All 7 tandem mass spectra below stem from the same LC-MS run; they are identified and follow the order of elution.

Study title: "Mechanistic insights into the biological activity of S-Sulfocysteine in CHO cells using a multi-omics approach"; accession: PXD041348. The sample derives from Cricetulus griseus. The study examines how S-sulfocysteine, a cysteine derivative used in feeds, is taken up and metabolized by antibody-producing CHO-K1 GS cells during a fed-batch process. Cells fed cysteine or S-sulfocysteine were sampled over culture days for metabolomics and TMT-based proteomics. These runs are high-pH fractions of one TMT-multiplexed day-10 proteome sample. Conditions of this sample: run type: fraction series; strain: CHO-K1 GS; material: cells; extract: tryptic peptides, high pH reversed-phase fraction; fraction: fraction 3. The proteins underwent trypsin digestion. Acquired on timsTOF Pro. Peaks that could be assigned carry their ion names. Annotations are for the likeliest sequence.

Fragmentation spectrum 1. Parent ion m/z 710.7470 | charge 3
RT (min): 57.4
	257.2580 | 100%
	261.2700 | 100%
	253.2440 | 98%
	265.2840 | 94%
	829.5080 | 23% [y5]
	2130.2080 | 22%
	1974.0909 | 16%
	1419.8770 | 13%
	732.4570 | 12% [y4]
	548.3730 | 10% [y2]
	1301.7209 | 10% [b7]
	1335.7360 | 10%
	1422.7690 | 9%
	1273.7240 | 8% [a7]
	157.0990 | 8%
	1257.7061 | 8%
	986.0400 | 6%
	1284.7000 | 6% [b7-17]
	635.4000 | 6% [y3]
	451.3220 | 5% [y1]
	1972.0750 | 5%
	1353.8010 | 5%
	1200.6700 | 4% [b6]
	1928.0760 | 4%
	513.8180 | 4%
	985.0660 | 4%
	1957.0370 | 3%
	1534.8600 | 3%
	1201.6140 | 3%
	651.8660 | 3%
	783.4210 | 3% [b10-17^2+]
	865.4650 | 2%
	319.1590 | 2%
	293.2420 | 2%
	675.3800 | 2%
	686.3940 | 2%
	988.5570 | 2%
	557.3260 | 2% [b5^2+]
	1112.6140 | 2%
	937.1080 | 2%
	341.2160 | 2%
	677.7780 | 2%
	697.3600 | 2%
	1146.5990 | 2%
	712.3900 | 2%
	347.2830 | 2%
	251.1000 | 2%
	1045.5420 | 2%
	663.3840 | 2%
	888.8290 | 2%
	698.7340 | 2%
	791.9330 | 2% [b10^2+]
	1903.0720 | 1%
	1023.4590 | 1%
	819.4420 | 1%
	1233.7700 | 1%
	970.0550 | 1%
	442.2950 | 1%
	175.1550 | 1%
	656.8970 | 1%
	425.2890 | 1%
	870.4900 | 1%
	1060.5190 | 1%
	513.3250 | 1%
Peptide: (tmtpro)-SK(tmtpro)SDSSTPPSPK(tmtpro) [90%]
Mods: a TMTpro tag on the N-terminus, a TMTpro tag on K2 and a TMTpro tag on K12 | Chemical formula: C74[13C]21H159N17[15N]6O30 | Error: +2.0 ppm | Backbone bonds with an ion: 7 of 11 | Precursor neutral mass: 2129.219 Da | Order not fixed by the main ion series: S1-S5

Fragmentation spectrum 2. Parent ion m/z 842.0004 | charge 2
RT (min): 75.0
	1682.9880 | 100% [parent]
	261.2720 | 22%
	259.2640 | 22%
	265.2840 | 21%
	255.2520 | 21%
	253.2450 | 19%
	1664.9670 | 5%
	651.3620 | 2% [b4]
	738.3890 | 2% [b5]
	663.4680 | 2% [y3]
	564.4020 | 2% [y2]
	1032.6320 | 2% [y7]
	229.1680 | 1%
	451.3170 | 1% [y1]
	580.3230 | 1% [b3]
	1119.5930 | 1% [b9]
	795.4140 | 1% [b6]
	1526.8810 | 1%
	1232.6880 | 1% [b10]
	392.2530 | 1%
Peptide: (tmtpro)-SSTASGPQVLK(tmtpro) [90%]
Mods: a TMTpro tag on the N-terminus and a TMTpro tag on K11 | Chemical formula: C61[13C]14H129N15[15N]4O23 | Error: +0.2 ppm | Backbone bonds with an ion: 7 of 10 | Precursor neutral mass: 1681.986 Da | Order not fixed by the main ion series: S1-T3, P7-Q8

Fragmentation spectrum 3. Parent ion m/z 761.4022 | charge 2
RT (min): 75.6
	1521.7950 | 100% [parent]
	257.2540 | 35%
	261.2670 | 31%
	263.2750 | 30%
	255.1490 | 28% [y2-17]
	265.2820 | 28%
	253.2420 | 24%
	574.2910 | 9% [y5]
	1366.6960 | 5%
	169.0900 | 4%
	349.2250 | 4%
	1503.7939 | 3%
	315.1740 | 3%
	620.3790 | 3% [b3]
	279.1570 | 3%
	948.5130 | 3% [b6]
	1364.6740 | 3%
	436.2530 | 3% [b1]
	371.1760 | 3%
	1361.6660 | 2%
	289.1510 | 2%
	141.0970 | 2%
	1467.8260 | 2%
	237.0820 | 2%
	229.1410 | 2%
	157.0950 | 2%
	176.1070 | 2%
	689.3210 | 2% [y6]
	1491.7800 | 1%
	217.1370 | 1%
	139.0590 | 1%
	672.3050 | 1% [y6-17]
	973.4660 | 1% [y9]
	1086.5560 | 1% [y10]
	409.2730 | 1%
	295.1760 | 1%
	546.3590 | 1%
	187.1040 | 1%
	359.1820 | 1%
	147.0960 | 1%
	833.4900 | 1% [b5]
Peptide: (tmtpro)-MIANVDTNSPR [90%]
Mods: a TMTpro tag on the N-terminus | Chemical formula: C57[13C]7H109N17[15N]2O21S | Error: -2.8 ppm | Backbone bonds with an ion: 5 of 10 | Precursor neutral mass: 1520.790 Da | Order not fixed by the main ion series: N4-V5, T7-R11

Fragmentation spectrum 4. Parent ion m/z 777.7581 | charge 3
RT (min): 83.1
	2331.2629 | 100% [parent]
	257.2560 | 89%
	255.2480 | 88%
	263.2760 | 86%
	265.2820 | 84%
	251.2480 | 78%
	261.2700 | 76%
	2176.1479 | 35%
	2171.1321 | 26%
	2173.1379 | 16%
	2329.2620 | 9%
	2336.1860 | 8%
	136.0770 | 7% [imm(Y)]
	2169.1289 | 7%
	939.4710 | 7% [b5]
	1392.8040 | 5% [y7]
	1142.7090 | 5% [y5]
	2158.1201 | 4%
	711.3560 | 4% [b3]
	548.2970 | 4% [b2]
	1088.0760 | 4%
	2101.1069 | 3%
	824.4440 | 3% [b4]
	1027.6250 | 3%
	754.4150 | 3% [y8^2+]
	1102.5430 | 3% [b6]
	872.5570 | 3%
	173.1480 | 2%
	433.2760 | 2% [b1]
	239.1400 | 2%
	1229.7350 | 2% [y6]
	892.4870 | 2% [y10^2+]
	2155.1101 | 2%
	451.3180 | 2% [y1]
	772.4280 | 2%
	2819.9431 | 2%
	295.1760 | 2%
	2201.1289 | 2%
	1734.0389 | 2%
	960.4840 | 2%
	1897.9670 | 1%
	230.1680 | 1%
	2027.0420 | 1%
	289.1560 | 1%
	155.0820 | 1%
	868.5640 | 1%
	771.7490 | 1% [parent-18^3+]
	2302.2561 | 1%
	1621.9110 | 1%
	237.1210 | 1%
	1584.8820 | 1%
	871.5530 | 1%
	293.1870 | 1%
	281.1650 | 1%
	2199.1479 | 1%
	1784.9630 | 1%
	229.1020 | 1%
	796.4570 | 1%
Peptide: (tmtpro)-QDYIDYSDSGK(tmtpro)K(tmtpro) [90%]
Mods: a TMTpro tag on the N-terminus, a TMTpro tag on K11 and a TMTpro tag on K12 | Chemical formula: C85[13C]21H166N18[15N]6O33 | Error: -2.2 ppm | Backbone bonds with an ion: 8 of 11 | Precursor neutral mass: 2330.252 Da | Order not fixed by the main ion series: D8-K11

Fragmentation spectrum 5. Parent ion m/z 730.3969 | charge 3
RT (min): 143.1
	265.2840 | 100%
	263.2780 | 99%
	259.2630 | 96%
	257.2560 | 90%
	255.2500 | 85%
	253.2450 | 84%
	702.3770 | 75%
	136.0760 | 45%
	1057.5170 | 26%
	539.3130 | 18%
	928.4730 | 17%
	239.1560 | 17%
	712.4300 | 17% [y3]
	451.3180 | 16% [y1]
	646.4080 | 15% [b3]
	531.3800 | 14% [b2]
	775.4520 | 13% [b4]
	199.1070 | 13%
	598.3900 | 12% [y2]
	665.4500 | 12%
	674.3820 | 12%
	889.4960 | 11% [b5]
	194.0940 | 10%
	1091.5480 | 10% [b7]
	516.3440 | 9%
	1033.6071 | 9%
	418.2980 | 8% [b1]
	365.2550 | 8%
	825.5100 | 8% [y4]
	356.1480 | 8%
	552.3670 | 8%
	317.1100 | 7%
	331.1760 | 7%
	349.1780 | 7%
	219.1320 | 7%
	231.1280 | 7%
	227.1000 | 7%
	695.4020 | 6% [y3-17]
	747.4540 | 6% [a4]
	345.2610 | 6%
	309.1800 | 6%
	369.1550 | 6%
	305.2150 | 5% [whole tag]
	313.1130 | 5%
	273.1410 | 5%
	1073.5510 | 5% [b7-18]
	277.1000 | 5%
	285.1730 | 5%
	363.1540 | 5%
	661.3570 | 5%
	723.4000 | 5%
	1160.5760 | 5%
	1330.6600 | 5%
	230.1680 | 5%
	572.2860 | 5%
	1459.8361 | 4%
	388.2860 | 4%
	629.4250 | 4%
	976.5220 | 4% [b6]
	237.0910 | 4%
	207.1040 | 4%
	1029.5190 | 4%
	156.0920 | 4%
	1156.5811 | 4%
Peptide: (tmtpro)-LLDENSDC(cam)LINFK(tmtpro) [90%]
Mods: a TMTpro tag on the N-terminus, carbamidomethylation on C8 and a TMTpro tag on K13 | Chemical formula: C84[13C]14H159N19[15N]4O30S | Error: -0.3 ppm | Backbone bonds with an ion: 11 of 12 | Precursor neutral mass: 2188.169 Da | Order not fixed by the main ion series: C8-L9

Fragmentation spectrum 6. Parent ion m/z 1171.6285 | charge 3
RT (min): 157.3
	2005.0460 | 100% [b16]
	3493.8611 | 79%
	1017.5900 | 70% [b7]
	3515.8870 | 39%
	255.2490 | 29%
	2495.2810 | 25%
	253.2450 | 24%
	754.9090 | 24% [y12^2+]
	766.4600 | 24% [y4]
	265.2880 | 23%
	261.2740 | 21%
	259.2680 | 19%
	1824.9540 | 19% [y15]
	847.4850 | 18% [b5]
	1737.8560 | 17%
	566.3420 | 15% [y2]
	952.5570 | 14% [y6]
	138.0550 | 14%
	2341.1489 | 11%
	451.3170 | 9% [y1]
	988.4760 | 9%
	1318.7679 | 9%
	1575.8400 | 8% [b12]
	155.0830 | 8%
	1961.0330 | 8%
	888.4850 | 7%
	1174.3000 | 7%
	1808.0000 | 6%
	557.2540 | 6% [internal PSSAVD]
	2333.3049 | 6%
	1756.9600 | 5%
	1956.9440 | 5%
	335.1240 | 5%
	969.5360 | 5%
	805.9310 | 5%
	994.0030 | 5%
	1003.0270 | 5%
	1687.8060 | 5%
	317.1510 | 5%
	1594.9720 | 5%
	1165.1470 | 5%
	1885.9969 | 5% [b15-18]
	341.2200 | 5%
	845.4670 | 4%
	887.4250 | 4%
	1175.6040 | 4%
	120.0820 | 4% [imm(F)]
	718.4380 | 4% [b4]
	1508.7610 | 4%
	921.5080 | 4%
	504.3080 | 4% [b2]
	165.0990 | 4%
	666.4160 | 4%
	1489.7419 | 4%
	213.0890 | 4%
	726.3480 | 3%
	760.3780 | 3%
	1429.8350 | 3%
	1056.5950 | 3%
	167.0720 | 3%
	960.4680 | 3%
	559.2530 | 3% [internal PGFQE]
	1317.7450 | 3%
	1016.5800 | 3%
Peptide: (tmtpro)-AQTLEGLPGFQELSQTPSSAVDSVTVDK(tmtpro) [90%]
Mods: a TMTpro tag on the N-terminus and a TMTpro tag on K28 | Chemical formula: C141[13C]14H252N34[15N]4O53 | Error: +2.7 ppm | Backbone bonds with an ion: 11 of 27 | Precursor neutral mass: 3511.864 Da | Order not fixed by the main ion series: A1-Q2, T3-L4, G6-L7, P8-E12, S14-T16, P17-D22, S23-V24, T25-V26

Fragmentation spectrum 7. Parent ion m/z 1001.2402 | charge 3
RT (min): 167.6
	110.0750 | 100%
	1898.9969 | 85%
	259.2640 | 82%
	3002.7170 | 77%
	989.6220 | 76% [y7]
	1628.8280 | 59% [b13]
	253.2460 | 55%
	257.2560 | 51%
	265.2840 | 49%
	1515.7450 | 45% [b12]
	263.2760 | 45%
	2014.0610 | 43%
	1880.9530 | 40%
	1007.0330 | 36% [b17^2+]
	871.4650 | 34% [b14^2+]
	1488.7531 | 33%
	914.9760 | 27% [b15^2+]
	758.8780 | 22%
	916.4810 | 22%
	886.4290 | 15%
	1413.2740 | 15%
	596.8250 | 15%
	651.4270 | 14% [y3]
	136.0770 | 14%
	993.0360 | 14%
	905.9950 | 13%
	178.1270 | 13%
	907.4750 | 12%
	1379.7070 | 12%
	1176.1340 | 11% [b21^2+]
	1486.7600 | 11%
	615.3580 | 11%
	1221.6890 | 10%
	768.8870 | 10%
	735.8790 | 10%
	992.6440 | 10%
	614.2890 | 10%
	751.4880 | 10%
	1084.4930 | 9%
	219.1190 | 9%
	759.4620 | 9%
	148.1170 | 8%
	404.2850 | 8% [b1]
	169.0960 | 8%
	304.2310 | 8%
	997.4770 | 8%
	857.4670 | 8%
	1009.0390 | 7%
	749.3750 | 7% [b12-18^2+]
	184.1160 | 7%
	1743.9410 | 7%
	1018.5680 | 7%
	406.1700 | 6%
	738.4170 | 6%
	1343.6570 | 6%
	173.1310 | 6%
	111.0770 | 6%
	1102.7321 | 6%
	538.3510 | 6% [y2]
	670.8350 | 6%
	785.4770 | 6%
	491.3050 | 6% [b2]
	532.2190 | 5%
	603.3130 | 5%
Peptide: (tmtpro)-VSLGDSSLEADHIISAIPAAVLSK(tmtpro) [90%]
Mods: a TMTpro tag on the N-terminus and a TMTpro tag on K24 | Chemical formula: C121[13C]14H227N29[15N]4O42 | Error: -0.2 ppm | Backbone bonds with an ion: 9 of 23 | Precursor neutral mass: 3000.699 Da | Order not fixed by the main ion series: L3-H12, A16-I17, P18-V21, S23-K24